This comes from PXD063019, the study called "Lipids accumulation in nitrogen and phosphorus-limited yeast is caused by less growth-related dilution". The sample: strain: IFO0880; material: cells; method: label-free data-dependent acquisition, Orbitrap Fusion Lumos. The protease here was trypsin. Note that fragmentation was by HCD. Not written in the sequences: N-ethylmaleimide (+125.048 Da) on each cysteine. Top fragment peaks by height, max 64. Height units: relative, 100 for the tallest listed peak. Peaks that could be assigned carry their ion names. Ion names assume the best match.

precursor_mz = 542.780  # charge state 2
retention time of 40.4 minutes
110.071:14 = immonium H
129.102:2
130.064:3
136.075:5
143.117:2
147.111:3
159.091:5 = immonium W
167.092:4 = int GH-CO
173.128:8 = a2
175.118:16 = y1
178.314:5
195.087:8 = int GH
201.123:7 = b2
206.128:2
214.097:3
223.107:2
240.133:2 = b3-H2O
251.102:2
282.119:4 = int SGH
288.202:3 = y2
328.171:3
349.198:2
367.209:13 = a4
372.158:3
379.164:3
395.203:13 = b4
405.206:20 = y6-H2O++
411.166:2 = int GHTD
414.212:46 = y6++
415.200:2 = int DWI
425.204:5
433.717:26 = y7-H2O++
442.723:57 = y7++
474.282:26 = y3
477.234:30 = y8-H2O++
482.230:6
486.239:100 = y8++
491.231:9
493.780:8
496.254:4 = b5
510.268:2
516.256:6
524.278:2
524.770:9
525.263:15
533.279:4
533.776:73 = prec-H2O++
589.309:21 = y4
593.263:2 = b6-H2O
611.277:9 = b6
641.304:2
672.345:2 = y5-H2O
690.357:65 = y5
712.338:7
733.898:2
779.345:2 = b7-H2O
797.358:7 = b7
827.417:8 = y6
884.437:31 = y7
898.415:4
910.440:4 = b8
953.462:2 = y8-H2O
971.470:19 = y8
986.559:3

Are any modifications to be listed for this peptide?
No modifications to list.

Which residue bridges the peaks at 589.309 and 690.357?
The peaks are 101.048 apart, matching threonine (T) with residue mass 101.048.

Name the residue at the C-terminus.
Arginine, i.e. R.

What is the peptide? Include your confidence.
LSGHTDWIR (99%)